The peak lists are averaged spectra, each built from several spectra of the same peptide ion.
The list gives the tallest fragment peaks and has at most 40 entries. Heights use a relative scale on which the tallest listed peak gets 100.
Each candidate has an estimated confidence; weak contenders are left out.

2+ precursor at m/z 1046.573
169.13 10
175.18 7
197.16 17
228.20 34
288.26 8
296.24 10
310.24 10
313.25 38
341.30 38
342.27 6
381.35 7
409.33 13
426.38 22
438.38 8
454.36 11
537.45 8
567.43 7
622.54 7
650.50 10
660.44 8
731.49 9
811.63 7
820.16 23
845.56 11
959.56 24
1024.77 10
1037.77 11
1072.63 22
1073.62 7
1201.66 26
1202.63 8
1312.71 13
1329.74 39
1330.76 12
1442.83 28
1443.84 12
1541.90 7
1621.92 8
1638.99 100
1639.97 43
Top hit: LGGLLPVIQELNNANEEIR, probability 99%
PTMs: none; Chemical formula: C91H154N26O30; Calculated mass: 2091.1324 Da; Bond coverage: 14 of 18; Order not fixed by the main ion series: L1-G3, N15-E17
Fragment annotation: 1638.99 y14, 1639.97 y14+i, 1329.74 y11, 341.30 b4, 313.25 a4, 228.20 b3, 1442.83 y12, 1201.66 y10, 959.56 y8, 820.16 y14^2, 426.38 a5, 1072.63 y9, 1312.71 y11-NH3, 1330.76 y11+i, 1443.84 y12+i, 845.56 y7, 1037.77 prec-H2O^2, 454.36 b5, 650.50 b7, 731.49 y6, 288.26 y2, 660.44 y5, 1202.63 y10+i, 1621.92 y14-NH3, 622.54 a7, 175.18 y1, 1541.90 y13, 1073.62 y9+i

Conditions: Sample origin: Zea mays. Acquired with HCD fragmentation. Fragment m/z values are accurate only to about 0.5.